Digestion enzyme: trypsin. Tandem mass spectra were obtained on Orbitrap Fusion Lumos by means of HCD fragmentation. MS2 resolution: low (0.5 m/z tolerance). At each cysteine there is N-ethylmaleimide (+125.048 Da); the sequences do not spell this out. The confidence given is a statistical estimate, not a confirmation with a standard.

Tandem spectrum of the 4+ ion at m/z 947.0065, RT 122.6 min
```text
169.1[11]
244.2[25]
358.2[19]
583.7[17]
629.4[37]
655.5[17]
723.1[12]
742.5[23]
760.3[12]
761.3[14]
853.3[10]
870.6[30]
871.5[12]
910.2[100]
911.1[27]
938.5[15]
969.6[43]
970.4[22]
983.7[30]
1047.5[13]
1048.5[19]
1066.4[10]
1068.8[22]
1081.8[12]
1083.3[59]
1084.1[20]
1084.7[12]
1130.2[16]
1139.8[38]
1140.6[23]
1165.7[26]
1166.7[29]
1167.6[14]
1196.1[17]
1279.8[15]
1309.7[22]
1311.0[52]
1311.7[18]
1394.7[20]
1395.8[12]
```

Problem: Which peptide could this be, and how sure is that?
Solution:
1. KPSPEELDKGIDPDSPLFQAILDNPVVQLGLTNPK (prob. 99%)

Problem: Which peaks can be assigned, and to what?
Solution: 244.2 = y2, 358.2 = y3, 629.4 = y6, 655.5 = b12++, 742.5 = y7, 760.3 = b21+++, 761.3 = b14++, 853.3 = b16++, 870.6 = y8, 871.5 = y8 M+1, 910.2 = b17++, 969.6 = y9, 970.4 = y9 M+1, 983.7 = b18++, 1047.5 = b19++, 1068.8 = y10, 1083.3 = b20++, 1139.8 = b21++, 1165.7 = y11, 1166.7 = a11, 1196.1 = b22++, 1279.8 = y12, 1309.7 = b12, 1311.0 = b24++, 1394.7 = y13, 1395.8 = y13 M+1

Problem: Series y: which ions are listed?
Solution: y2, y3, y6, y7, y8, y9, y10, y11, y12 and y13.